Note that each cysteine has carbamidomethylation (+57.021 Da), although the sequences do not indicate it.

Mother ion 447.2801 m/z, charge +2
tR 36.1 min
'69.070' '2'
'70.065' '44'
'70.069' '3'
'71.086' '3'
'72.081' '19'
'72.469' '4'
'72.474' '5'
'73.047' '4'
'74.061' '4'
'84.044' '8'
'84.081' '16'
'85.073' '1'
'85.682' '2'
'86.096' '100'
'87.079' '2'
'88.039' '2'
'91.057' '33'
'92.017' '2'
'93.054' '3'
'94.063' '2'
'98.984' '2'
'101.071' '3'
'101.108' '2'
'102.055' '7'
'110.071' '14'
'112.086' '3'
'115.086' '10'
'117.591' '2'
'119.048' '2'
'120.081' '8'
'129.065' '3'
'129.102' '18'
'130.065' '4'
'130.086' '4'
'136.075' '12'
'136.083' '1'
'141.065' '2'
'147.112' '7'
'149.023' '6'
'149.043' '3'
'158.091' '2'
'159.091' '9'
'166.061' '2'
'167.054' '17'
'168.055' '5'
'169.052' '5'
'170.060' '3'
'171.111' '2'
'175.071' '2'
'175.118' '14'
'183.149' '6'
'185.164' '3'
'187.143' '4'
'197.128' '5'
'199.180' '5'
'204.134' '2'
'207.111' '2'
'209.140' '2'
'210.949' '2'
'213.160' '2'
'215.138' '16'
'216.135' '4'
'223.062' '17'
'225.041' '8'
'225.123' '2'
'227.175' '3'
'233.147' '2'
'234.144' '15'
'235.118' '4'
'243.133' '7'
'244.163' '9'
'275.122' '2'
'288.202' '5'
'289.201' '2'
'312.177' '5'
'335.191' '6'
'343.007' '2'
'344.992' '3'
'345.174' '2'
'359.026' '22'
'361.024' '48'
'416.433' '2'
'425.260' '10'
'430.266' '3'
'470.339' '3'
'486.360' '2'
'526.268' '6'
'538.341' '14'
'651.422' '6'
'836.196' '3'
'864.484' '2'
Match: ELLIIHR (0.60) / ELILLHR (0.35)
Neutral mass: 892.546 Da
Assigned peaks under the best match:
84.044,immonium E-H2O
86.096,immonium L/I
102.055,a1
110.071,immonium H
112.086,immonium R-NH3
158.091,y1-NH3
175.118,y1
215.138,a2
225.123,b2-H2O
243.133,b2
312.177,y2
425.260,y3
538.341,y4
651.422,y5

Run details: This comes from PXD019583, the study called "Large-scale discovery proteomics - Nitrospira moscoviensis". organism=Nitrospira moscoviensis. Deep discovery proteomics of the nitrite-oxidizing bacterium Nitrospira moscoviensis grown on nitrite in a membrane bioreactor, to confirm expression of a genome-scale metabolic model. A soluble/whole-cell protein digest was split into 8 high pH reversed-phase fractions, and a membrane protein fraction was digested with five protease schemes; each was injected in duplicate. Conditions of this sample: run type: fraction series; strain: M-1; genome: NZ_CP011801.1; material: cells; medium: NOB mineral salts medium with nitrite; setting: membrane bioreactor, steady state; extract: soluble protein fraction, high pH reversed-phase fractionated; fraction: high pH fraction 4. The sample was digested using trypsin. Mass spectrometer used: Q Exactive.